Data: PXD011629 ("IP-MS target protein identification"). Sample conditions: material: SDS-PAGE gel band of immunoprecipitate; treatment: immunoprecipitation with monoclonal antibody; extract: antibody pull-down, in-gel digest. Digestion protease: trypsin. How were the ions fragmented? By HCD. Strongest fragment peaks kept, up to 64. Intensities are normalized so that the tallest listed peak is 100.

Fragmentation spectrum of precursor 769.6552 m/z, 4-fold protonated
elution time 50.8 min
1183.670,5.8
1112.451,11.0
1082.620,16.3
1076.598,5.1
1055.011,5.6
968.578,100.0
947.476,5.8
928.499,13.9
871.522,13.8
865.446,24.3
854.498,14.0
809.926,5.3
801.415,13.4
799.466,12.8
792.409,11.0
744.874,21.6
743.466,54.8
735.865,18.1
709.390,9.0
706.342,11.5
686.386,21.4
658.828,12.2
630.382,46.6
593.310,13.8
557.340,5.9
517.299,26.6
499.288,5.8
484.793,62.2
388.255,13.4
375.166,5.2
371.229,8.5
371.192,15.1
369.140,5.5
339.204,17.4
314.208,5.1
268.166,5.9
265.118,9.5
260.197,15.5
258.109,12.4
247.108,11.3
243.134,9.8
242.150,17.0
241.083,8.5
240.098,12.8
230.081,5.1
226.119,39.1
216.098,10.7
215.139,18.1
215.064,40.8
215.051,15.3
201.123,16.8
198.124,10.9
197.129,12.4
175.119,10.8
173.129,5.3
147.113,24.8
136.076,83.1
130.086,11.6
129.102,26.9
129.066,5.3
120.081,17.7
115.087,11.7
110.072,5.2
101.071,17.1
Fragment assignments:
- y1, 147.113
- y2, 260.197
- y3, 388.255
- y4, 517.299
- y5, 630.382
- y6, 743.466
- y7, 871.522
- y8, 968.578
- y8^2+, 484.793
- y9, 1082.620
- y10, 1183.670
- b2^2+, 129.102
- b5, 557.340
- b6, 686.386
- b7, 799.466
- b10^2+, 593.310
- b11^2+, 658.828
- b13^2+, 744.874
- b14^2+, 801.415
- b15^2+, 865.446
- y1-17, 130.086
- y3-17, 371.229
- y4-18, 499.288
- y7-17, 854.498
- b13-18^2+, 735.865
- b14-18^2+, 792.409
- TL-18 internal, 197.129
- PQ-28 internal, 198.124
- TL internal, 215.139
- TN internal, 216.098
- PQ internal, 226.119
- EQ-18 internal, 240.098
- LQ internal, 242.150
- EI internal, 243.134
- YT-18 internal, 247.108
- EQ internal, 258.109
- YT internal, 265.118
- PQL internal, 339.204
- IEQ internal, 371.192
- PQLLEQ internal, 709.390
- immonium Q, 101.071
- immonium Y, 136.076
Top candidate: KKTQAEIEQEMATLQYTNPQLLEQLK - 99%
Molecular formula: C134H223N35O45S | Calculated monoisotopic mass: 3074.5958 Da | Intensity explained: 80% | From protein: pre-mRNA 3' end processing protein WDR33 (WDR33, Q9C0J8) | Protein positions: 535-560 | Residues the ladder does not order: T3-A5, E8-E10, A12-T13